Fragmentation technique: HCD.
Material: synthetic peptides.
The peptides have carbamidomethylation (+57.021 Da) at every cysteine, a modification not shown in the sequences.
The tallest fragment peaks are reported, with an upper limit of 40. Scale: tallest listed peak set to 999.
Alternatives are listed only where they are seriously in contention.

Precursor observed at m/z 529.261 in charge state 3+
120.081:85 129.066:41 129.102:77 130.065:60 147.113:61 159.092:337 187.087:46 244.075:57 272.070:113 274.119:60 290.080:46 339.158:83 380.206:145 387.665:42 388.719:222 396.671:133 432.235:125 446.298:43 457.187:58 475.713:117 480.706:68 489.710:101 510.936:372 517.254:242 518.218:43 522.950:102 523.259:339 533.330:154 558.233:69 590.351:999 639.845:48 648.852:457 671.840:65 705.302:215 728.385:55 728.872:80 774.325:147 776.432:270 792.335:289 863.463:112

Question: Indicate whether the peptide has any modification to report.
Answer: No.

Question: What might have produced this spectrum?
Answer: ECGKTFSWGSSLVK
P(correct): 99%

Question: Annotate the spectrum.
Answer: 147.113 is y1; 446.298 is y4; 533.330 is y5; 590.351 is y6; 776.432 is y7; 388.719 is y7^2; 863.463 is y8; 432.235 is y8^2; 648.852 is y12^2; 728.872 is y13^2; 290.080 is b2; 129.102 is y1-H2O; 380.206 is y7-NH3^2; 639.845 is y12-H2O^2; 272.070 is b2-H2O; 457.187 is b4-H2O; 558.233 is b5-H2O; 705.302 is b6-H2O; 792.335 is b7-H2O; 396.671 is b7-H2O^2; 489.710 is b8-H2O^2; 518.218 is b9-H2O^2; 523.259 is precursor-H2O^3; 274.119 is internal-SW; 120.081 is imm(F); 159.092 is imm(W)

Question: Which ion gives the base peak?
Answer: That peak, m/z 590.351, is y6: the last 6 residues (GSSLVK), charge 1+.